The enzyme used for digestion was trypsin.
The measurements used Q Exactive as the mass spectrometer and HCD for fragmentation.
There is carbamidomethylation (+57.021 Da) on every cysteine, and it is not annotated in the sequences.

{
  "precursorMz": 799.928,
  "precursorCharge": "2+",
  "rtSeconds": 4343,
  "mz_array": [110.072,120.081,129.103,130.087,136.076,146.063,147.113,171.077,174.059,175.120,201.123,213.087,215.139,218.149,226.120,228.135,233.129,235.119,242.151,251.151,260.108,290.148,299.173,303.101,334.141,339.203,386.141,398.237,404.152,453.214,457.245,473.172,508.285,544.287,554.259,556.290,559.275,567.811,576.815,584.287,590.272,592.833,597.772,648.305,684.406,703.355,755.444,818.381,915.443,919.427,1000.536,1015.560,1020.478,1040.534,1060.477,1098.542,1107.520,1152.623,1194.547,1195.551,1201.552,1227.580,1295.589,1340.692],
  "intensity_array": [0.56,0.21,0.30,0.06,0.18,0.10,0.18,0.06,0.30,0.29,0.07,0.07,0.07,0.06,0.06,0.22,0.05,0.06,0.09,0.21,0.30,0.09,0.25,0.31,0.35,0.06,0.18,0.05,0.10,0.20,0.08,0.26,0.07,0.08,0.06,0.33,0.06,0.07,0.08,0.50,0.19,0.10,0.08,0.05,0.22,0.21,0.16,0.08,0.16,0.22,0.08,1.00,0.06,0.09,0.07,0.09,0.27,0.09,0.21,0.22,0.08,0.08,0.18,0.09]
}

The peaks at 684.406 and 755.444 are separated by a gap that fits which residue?
Between the peaks lies a gap of 71.038, matching alanine (A), for which the residue mass is 71.037.

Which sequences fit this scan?
FADIHPYAPIQQAK 99%

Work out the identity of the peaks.
ion	m/z
immonium H	110.07
immonium F	120.08
y1-H2O	129.10
y1-NH3	130.09
immonium Y	136.08
y1	147.11
y2-NH3	201.12
y2	218.15
b3	334.14
internal-PIQ	339.20
y4-NH3	457.25
y9 2+	508.29
a5	556.29
y10 2+	576.82
b5	584.29
y6	684.41
y7	755.44
b8	915.44
y9	1015.56
y10	1152.62

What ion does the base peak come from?
m/z 1015.560 is labelled y9, which refers to the last 9 residues (PYAPIQQAK), charge 1+.